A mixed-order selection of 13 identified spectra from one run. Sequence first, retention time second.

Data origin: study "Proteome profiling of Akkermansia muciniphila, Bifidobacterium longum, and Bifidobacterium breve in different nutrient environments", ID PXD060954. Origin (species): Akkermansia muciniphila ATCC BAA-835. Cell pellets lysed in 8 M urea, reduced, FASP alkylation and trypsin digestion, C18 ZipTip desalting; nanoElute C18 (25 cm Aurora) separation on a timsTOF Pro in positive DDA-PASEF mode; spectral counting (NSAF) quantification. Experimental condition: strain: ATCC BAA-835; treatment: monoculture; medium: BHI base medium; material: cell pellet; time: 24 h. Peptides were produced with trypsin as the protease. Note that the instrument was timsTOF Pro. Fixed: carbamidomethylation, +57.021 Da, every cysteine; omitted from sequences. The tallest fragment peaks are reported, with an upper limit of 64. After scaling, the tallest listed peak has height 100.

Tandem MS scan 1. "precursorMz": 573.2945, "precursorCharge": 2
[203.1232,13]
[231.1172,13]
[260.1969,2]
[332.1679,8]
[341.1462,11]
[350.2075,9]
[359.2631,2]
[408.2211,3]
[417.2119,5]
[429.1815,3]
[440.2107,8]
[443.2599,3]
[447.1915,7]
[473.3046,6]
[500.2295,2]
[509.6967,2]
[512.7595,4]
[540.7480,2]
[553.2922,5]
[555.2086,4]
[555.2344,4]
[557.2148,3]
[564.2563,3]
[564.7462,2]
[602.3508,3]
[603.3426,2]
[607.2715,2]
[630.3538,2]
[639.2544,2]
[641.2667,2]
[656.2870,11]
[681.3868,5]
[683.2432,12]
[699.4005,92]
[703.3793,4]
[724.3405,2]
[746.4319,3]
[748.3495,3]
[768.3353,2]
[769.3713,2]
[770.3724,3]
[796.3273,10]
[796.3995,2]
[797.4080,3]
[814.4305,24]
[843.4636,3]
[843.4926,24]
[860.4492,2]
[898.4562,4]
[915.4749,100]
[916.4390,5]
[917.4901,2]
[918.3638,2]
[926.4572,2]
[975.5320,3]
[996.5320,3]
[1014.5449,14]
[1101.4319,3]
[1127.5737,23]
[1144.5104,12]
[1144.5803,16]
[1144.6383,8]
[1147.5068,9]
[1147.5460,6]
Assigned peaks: 260.1969 -> y2 +LK, 359.2631 -> y3 +V, 473.3046 -> y4 +N, 602.3508 -> y5 +E, 699.4005 -> y6 +P, 350.2075 -> y6++, 814.4305 -> y7 +D, 915.4749 -> y8 +T, 1014.5449 -> y9 +V, 231.1172 -> b2 +MV, 332.1679 -> b3 +T, 447.1915 -> b4 +D, 681.3868 -> y6-H2O, 797.4080 -> y7-NH3, 898.4562 -> y8-NH3, 996.5320 -> y9-H2O, 429.1815 -> b4-H2O, 203.1232 -> a2, 341.1462 -> internal PEN, 440.2107 -> internal PENV
Putative peptide: MVTDPENVLK
Chance of being right: 0.99
Recorded at 15.1 min

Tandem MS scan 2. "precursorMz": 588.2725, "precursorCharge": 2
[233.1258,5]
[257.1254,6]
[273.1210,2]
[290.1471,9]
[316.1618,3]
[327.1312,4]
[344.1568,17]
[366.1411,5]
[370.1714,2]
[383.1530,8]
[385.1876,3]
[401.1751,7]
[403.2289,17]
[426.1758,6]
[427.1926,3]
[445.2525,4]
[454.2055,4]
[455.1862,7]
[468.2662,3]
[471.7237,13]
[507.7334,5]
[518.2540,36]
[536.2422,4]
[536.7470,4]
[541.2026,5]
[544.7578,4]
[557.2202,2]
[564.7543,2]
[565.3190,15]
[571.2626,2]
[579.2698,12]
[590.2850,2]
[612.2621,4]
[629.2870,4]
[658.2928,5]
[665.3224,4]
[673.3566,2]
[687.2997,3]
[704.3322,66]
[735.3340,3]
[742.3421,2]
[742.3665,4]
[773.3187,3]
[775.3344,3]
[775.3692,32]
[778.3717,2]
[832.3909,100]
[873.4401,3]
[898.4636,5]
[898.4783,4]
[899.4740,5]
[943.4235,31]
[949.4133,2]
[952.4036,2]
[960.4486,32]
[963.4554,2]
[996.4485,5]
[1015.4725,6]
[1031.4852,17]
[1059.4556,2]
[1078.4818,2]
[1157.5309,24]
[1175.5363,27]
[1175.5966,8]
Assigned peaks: 290.1471 -> y2 +DR, 403.2289 -> y3 +I, 518.2540 -> y4 +D, 704.3322 -> y5 +W, 775.3692 -> y6 +A, 832.3909 -> y7 +G, 960.4486 -> y8 +Q, 1031.4852 -> y9 +A, 544.7578 -> y10++ +G, 344.1568 -> b4, 401.1751 -> b5 +G, 658.2928 -> b7 +AW, 773.3187 -> b8 +D, 273.1210 -> y2-NH3, 687.2997 -> y5-NH3, 943.4235 -> y8-NH3, 471.7237 -> y8-H2O++, 507.7334 -> y9-NH3++, 536.2422 -> y10-NH3++, 327.1312 -> b4-NH3, 454.2055 -> b6-H2O, 455.1862 -> b6-NH3, 316.1618 -> a4, 579.2698 -> precursor-H2O++, 1175.5363 -> precursor, 257.1254 -> internal GAQ, 536.7470 -> y10-NH3++ 13C
Putative peptide: SGAQGAWDIDR
Chance of being right: 0.99
Further peaks fit a co-eluting peptide: KQEDQIFGSYPGVHR (3+), giving 468.2662 -> y4, 565.3190 -> y5, 629.2870 -> b5, 742.3665 -> b6
Recorded at 13.2 min

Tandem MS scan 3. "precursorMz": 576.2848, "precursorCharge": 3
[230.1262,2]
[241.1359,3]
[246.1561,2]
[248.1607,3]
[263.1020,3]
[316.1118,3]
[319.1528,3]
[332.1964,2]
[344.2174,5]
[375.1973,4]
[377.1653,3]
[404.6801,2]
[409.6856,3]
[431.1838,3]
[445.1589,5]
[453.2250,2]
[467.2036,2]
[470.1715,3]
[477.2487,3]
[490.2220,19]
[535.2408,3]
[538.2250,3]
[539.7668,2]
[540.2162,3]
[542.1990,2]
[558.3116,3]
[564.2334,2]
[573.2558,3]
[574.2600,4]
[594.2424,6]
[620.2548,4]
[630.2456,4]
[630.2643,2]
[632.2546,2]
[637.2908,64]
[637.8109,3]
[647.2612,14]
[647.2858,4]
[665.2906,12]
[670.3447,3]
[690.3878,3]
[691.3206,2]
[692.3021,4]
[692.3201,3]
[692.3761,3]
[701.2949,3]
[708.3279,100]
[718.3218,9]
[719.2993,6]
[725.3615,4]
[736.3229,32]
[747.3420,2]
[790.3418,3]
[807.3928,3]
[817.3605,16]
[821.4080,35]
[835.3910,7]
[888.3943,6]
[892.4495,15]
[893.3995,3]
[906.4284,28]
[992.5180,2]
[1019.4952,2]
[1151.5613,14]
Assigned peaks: 246.1561 -> y2 +AR, 375.1973 -> y3 +E, 490.2220 -> y4 +D, 637.2908 -> y5 +F, 319.1528 -> y5++, 708.3279 -> y6 +A, 821.4080 -> y7 +I, 892.4495 -> y8 +A, 665.2906 -> b7, 736.3229 -> b8 +A, 835.3910 -> b9 +V, 906.4284 -> b10 +A, 719.2993 -> b8-NH3, 807.3928 -> a9, 263.1020 -> internal FD, 316.1118 -> internal DEA, 332.1964 -> internal IAF
Putative peptide: YGNTSAAAVAIAFDEAR
Chance of being right: 0.99
Recorded at 19.4 min

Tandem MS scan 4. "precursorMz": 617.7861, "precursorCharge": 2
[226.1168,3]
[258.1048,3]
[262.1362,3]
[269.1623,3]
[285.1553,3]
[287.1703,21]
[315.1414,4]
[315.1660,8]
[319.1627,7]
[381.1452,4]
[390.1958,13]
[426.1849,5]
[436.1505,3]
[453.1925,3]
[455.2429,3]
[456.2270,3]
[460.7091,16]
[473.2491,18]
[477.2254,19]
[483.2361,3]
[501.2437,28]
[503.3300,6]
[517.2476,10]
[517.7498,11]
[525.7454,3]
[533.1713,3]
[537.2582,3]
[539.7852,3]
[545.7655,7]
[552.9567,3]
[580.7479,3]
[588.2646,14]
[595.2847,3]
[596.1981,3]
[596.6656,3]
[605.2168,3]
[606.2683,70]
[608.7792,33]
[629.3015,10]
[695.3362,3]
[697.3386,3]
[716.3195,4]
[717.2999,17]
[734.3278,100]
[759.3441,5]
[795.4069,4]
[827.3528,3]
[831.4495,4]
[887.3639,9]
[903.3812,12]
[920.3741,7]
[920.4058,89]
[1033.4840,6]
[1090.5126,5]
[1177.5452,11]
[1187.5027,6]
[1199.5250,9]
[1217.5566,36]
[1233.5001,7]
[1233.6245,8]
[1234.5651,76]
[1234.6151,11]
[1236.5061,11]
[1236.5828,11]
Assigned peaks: 262.1362 -> y2 +DK, 319.1627 -> y3 +G, 390.1958 -> y4 +A, 477.2254 -> y5 +S, 606.2683 -> y6 +E, 734.3278 -> y7 +Q, 920.4058 -> y8 +W, 460.7091 -> y8++, 1033.4840 -> y9 +L, 517.2476 -> y9++, 1090.5126 -> y10 +G, 545.7655 -> y10++, 1177.5452 -> y11 +S, 315.1660 -> b4, 501.2437 -> b5 +W, 629.3015 -> b6 +Q, 588.2646 -> y6-H2O, 716.3195 -> y7-H2O, 717.2999 -> y7-NH3, 903.3812 -> y8-NH3, 483.2361 -> b5-H2O, 827.3528 -> b8-H2O, 287.1703 -> a4, 473.2491 -> a5, 608.7792 -> precursor-H2O++, 1234.5651 -> precursor, 258.1048 -> internal QE, 315.1414 -> internal WQ, 517.7498 -> y9++ 13C
Putative peptide: GSGLWQESAGDK
Chance of being right: 0.99
Recorded at 12.4 min

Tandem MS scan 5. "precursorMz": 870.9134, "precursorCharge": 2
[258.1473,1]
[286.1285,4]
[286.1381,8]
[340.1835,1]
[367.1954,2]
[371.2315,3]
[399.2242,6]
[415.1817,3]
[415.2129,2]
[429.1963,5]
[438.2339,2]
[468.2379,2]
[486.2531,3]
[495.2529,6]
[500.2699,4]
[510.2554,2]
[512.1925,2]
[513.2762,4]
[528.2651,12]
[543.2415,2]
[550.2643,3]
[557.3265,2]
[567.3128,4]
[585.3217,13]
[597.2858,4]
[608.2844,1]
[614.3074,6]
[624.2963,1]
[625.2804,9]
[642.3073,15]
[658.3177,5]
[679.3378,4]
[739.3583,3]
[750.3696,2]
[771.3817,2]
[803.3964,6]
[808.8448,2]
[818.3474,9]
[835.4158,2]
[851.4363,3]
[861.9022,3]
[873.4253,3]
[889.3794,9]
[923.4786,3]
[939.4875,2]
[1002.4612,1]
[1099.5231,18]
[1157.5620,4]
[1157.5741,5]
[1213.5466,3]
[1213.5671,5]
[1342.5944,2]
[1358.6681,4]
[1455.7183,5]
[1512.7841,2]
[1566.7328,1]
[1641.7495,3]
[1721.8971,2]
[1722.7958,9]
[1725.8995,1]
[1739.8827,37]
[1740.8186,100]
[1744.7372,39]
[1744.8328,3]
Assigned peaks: 367.1954 -> y3 +GYK, 438.2339 -> y4 +A, 495.2529 -> y5 +G, 658.3177 -> y6 +Y, 818.3474 -> y7 +C, 889.3794 -> y8 +A, 1002.4612 -> y9 +I, 1099.5231 -> y10 +P, 550.2643 -> y10++, 1213.5671 -> y11 +N, 1342.5944 -> y12 +E, 1641.7495 -> y15 +GEI, 286.1381 -> b3 +VGE, 399.2242 -> b4 +I, 528.2651 -> b5 +E, 642.3073 -> b6 +N, 739.3583 -> b7 +P, 923.4786 -> b9 +IA, 1566.7328 -> y14-H2O, 510.2554 -> b5-H2O, 624.2963 -> b6-H2O, 625.2804 -> b6-NH3, 835.4158 -> b8-NH3, 258.1473 -> a3, 500.2699 -> a5, 861.9022 -> precursor-H2O++, 1740.8186 -> precursor, 429.1963 -> internal GEIE
Putative peptide: VGEIENPIACYGAGYK
Chance of being right: 0.99
Further peaks fit a co-eluting peptide: VTLEAAPWAGGGEQVTR (2+), giving 585.3217 -> b6, 803.3964 -> y8, 939.4875 -> b9, 1157.5620 -> y11
Recorded at 17.7 min

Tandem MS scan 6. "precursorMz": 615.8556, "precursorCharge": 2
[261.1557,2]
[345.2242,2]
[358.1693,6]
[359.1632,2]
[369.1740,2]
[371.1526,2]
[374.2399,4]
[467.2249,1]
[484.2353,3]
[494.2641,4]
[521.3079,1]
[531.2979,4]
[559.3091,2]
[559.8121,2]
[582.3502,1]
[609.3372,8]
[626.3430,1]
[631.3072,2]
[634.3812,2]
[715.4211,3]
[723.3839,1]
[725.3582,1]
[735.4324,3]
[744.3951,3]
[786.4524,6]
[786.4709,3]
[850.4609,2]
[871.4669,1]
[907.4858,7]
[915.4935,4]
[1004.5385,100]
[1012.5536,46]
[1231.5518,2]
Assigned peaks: 261.1557 -> y3 +GGK, 374.2399 -> y4 +L, 521.3079 -> y5 +F, 634.3812 -> y6 +L, 735.4324 -> y7 +T, 850.4609 -> y8 +D, 907.4858 -> y9 +G, 1004.5385 -> y10 +P, 559.3091 -> y11++ +I, 494.2641 -> y10-NH3++, 371.1526 -> internal PGDT, 484.2353 -> internal PGDTL, 631.3072 -> internal PGDTLF, 559.8121 -> y11++ 13C
Putative peptide: IIPGDTLFLGGK
Chance of being right: 0.99
Recorded at 20.7 min

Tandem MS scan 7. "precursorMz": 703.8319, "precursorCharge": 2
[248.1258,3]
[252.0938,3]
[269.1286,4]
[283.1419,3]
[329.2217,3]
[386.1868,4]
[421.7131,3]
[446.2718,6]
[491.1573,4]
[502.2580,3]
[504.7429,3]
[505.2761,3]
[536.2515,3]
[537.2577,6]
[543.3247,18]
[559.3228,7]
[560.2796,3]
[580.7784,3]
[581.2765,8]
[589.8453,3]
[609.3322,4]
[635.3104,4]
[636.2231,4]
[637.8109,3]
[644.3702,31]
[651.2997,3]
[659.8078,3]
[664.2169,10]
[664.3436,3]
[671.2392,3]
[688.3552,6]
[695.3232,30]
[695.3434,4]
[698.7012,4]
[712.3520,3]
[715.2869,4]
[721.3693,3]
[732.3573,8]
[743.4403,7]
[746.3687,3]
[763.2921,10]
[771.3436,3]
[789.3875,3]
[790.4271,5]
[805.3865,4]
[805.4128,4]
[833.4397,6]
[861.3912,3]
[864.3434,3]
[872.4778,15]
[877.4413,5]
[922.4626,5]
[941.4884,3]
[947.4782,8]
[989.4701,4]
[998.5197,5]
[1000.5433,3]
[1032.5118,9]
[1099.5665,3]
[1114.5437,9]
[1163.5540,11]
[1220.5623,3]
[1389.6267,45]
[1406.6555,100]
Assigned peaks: 446.2718 -> y4, 543.3247 -> y5 +P, 644.3702 -> y6 +T, 743.4403 -> y7 +V, 872.4778 -> y8 +E, 1032.5118 -> y9 +C, 1163.5540 -> y10 +M, 1220.5623 -> y11 +G, 664.2169 -> b5, 763.2921 -> b6 +V, 864.3434 -> b7 +T, 636.2231 -> a5, 695.3232 -> precursor-NH3++, 1406.6555 -> precursor
Putative peptide: WGMCEVTPGTIR
Chance of being right: 0.99
Recorded at 17.2 min

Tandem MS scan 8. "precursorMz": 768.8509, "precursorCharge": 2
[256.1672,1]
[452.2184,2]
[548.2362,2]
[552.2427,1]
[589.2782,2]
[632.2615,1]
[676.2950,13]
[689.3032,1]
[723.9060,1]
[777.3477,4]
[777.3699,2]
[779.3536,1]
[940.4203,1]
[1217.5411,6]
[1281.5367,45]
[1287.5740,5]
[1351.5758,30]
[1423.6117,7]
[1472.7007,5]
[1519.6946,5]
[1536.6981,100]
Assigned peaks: 452.2184 -> y4, 589.2782 -> y5 +H, 676.2950 -> y6 +S, 777.3477 -> y7 +T, 940.4203 -> y8 +Y, 1281.5367 -> y11 +PDE, 1423.6117 -> y13 +AA, 256.1672 -> b3 +IAA, 1217.5411 -> y11-CH4SO, 632.2615 -> y11-H2O++, 1536.6981 -> precursor
Putative peptide: IAAPDEYTSHM(ox)GTK
Chance of being right: 0.99
Recorded at 9.3 min

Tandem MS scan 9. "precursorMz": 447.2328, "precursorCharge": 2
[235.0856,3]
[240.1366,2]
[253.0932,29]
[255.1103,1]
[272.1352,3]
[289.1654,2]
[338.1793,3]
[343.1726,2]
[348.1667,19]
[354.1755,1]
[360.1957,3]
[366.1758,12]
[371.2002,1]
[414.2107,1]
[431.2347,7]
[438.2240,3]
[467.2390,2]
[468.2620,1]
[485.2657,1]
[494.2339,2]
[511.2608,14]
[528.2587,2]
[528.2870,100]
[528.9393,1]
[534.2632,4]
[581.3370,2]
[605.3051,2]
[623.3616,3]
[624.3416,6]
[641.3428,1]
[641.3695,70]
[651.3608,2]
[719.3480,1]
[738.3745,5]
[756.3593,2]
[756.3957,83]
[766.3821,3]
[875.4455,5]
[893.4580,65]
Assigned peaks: 289.1654 -> y2 +NR, 360.1957 -> y3 +A, 431.2347 -> y4 +A, 528.2870 -> y5 +P, 641.3695 -> y6 +L, 756.3957 -> y7 +D, 253.0932 -> b2 +HD, 366.1758 -> b3 +L, 534.2632 -> b5 +PA, 605.3051 -> b6 +A, 719.3480 -> b7 +N, 272.1352 -> y2-NH3, 343.1726 -> y3-NH3, 414.2107 -> y4-NH3, 511.2608 -> y5-NH3, 624.3416 -> y6-NH3, 235.0856 -> b2-H2O, 348.1667 -> b3-H2O, 338.1793 -> a3, 438.2240 -> precursor-H2O++, 893.4580 -> precursor, 354.1755 -> internal PAAN
Putative peptide: HDLPAANR
Chance of being right: 0.99
Recorded at 6.8 min

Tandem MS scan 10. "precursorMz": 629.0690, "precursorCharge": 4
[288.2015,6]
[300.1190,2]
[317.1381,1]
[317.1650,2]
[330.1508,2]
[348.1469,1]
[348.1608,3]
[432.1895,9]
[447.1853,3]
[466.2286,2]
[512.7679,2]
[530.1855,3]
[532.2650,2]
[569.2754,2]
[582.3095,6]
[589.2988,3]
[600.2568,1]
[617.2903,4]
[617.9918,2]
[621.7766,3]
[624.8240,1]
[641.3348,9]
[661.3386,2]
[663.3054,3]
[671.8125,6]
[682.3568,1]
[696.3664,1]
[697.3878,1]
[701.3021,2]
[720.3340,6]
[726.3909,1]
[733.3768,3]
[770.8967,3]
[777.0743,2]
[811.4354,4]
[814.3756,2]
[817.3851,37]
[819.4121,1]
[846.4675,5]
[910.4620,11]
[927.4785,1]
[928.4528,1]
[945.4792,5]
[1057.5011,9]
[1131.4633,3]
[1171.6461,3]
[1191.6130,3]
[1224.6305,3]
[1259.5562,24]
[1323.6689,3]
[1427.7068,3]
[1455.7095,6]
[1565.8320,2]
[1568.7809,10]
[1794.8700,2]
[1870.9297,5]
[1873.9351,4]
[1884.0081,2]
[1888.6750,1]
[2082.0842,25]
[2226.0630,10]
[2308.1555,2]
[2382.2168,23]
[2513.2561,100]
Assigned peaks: 288.2015 -> y2 +LR, 532.2650 -> y4 +ED, 663.3054 -> y5 +M, 720.3340 -> y6 +G, 817.3851 -> y7 +P, 945.4792 -> y8 +K, 1171.6461 -> y10 +LI, 2082.0842 -> y18, 2382.2168 -> y21 +GKD, 1191.6130 -> y21++, 317.1650 -> b3 +MGK, 432.1895 -> b4 +D, 671.8125 -> b12++, 1455.7095 -> b13 +L, 1568.7809 -> b14 +I, 661.3386 -> b18+++, 2226.0630 -> b20 +ED, 927.4785 -> y8-H2O, 928.4528 -> y8-NH3, 2308.1555 -> y20-NH3, 1427.7068 -> a13, 2513.2561 -> precursor, 530.1855 -> internal PGMED
Putative peptide: MGKDPITCRPADLIKPGMEDLR
Chance of being right: 0.99
Recorded at 16.2 min

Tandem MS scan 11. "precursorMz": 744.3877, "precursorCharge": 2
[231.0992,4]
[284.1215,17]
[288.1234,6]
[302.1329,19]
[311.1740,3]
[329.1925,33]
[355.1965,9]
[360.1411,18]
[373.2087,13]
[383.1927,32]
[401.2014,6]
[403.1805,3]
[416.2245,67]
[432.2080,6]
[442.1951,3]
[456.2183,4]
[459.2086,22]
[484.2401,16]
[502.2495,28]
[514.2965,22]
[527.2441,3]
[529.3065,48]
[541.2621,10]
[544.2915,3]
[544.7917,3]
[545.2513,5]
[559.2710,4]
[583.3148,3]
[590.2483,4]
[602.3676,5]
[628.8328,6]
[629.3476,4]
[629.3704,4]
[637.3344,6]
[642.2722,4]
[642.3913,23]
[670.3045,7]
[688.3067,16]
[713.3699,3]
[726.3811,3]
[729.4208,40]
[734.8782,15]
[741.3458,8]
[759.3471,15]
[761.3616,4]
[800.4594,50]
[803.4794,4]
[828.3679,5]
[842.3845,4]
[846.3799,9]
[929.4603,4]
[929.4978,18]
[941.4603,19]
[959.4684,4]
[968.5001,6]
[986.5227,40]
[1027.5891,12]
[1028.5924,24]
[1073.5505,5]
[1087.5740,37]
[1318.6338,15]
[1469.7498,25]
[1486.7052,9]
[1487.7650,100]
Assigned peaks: 329.1925 -> y3 +PGR, 416.2245 -> y4 +S, 529.3065 -> y5 +I, 642.3913 -> y6 +I, 729.4208 -> y7 +S, 800.4594 -> y8 +A, 929.4978 -> y9 +E, 986.5227 -> y10 +G, 1087.5740 -> y11 +T, 544.2915 -> y11++, 637.3344 -> y13++ +SV, 302.1329 -> b3 +VDS, 401.2014 -> b4 +V, 502.2495 -> b5 +T, 559.2710 -> b6 +G, 688.3067 -> b7 +E, 759.3471 -> b8 +A, 846.3799 -> b9 +S, 959.4684 -> b10 +I, 968.5001 -> y10-H2O, 628.8328 -> y13-NH3++, 284.1215 -> b3-H2O, 383.1927 -> b4-H2O, 484.2401 -> b5-H2O, 541.2621 -> b6-H2O, 670.3045 -> b7-H2O, 741.3458 -> b8-H2O, 828.3679 -> b9-H2O, 941.4603 -> b10-H2O, 373.2087 -> a4, 1487.7650 -> precursor, 355.1965 -> internal ISPG, 403.1805 -> internal DSVT, 544.7917 -> y11++ 13C
Putative peptide: VDSVTGEASIISPGR
Chance of being right: 0.99
Recorded at 15.1 min

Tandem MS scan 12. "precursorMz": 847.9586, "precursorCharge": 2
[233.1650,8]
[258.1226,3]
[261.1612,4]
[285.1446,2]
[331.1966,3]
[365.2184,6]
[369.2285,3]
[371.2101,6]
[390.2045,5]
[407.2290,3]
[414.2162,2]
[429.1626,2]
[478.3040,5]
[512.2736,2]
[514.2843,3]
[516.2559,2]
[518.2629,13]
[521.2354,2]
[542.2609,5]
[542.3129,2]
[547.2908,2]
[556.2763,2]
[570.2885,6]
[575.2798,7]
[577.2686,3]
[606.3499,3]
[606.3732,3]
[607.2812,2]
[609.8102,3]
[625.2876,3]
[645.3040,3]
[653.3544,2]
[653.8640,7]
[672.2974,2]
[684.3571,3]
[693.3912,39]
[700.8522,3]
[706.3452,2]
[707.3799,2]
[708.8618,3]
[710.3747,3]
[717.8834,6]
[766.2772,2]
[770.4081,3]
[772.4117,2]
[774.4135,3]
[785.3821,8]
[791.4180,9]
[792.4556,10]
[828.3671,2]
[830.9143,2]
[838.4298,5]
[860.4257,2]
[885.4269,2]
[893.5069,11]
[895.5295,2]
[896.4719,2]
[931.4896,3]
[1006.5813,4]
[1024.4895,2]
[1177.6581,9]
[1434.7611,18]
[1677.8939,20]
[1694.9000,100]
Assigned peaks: 365.2184 -> y3 +FAK, 478.3040 -> y4 +I, 606.3499 -> y5 +Q, 693.3912 -> y6 +S, 792.4556 -> y7 +V, 893.5069 -> y8 +T, 1006.5813 -> y9 +L, 1177.6581 -> y11 +GN, 653.3544 -> y12++ +Q, 1434.7611 -> y13 +E, 717.8834 -> y13++, 791.4180 -> y14++ +F, 261.1612 -> b2 +LF, 390.2045 -> b3 +E, 518.2629 -> b4 +Q, 575.2798 -> b5 +G, 672.2974 -> b6-NH3, 785.3821 -> b7-NH3, 233.1650 -> a2, 547.2908 -> a5
Putative peptide: LFEQGNLTVSQIFAK
Chance of being right: 0.99
Recorded at 21.9 min

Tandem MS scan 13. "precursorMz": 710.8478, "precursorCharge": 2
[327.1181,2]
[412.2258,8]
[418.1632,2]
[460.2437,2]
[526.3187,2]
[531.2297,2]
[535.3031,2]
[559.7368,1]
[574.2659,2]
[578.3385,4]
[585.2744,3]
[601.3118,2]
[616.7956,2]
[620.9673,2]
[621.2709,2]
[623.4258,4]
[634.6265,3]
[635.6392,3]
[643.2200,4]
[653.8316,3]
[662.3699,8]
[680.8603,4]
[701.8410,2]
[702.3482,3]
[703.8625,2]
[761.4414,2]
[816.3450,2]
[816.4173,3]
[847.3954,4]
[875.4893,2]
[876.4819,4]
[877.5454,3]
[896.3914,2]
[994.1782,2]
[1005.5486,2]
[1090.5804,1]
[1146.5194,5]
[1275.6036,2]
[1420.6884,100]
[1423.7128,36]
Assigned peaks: 412.2258 -> y4, 662.3699 -> y6 +HI, 761.4414 -> y7 +V, 875.4893 -> y8 +N, 1090.5804 -> y10 +SQ, 418.1632 -> b4, 896.3914 -> b8, 1146.5194 -> b10 +IH, 601.3118 -> y11-NH3++, 643.2200 -> b6-NH3, 701.8410 -> precursor-H2O++, 702.3482 -> precursor-NH3++, 1420.6884 -> precursor
Putative peptide: DSQSQNVHIHAGK
Chance of being right: 0.99
Recorded at 6.7 min